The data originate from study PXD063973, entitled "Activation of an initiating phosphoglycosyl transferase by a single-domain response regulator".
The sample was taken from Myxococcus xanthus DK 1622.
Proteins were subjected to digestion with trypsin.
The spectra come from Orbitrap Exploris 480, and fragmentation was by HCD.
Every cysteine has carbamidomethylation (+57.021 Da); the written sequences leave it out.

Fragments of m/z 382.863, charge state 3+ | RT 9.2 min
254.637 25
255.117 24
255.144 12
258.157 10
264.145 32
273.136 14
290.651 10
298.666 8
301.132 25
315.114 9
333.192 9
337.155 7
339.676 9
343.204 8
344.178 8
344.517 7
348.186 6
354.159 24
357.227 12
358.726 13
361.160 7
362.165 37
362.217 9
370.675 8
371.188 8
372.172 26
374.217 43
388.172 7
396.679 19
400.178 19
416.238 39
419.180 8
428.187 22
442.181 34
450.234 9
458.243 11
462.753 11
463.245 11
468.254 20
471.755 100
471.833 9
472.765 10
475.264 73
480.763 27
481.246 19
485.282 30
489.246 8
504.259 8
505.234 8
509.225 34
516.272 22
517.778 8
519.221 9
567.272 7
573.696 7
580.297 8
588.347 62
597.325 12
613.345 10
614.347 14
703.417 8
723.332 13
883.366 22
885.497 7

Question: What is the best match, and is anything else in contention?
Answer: DAEDKLTQAR (prob. 99%)

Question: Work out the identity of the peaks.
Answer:
374.22,y3
475.26,y4
588.35,y5
358.73,y6++
416.24,y7++
480.76,y8++
516.27,y9++
458.24,y4-NH3
471.76,y8-H2O++